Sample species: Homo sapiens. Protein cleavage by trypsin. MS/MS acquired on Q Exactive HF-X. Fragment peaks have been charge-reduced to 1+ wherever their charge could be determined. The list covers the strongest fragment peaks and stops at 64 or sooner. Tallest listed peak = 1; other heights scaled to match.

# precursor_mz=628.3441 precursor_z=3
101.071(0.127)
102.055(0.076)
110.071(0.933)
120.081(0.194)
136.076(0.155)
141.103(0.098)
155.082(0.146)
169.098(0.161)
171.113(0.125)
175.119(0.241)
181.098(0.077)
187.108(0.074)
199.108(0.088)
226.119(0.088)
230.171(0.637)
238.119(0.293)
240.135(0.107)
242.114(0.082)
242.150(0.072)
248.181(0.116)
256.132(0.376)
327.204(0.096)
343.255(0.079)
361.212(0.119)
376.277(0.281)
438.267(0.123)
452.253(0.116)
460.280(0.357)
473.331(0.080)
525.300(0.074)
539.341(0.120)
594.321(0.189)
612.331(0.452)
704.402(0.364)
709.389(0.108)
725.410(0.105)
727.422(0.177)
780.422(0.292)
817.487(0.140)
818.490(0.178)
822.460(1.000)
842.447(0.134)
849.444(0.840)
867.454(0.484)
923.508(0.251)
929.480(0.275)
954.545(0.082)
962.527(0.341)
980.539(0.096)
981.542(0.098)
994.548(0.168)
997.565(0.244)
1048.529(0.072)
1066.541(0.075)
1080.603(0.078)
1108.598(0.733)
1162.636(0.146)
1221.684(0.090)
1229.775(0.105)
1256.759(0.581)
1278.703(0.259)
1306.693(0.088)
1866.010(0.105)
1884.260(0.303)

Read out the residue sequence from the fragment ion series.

For precursor m/z 628.3441 and charge 3+: neutral mass 1882.010 Da.

y series (read from the C-terminus; start 19.018, water plus a proton):
y1 376.277: +357.259 = K(+229.16)
y2 539.341: +163.064 = Y
y4 727.422: +188.081 = possibly G + M, or S + T
y5 842.447: +115.025 = D
y6 929.480: +87.033 = S
y7 1066.541: +137.061 = H
Final y -> MH+: 816.48 = a gap, not read here

In the b series, reading runs from the N-terminus and begins at a proton (1.007):
b1 361.212: +360.205 = M with the terminal +229.16
b2 460.280: +99.068 = V
b4 704.402: +244.122 = possibly F + P, or L/I + M
b5 817.487: +113.085 = L/I
b6 954.545: +137.058 = H

Together the steps give (tmt)-MV[244.122]LHSD[188.081]YK(tmt), with each open stretch written as its mass. I and L are not distinguished.

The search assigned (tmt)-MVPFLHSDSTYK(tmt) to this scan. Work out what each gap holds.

244.122 = PF (calculated 244.121)
188.081 = ST (calculated 188.080)
Total: 1882.006 Da calculated, 1882.010 Da from the precursor.

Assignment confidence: confident
Identified fragments: imm(H) = 110.071 | imm(F) = 120.081 | imm(Y) = 136.076 | cleaved tag = 230.171 | b_1 = 361.212 | y_1 = 376.277 | b_2 = 460.280 | y_2 = 539.341 | b_4 = 704.402 | y_4 = 727.422 | b_5 = 817.487 | y_5 = 842.447 | y_6 = 929.480 | b_6 = 954.545 | y_7-H2O = 1048.529 | y_7 = 1066.541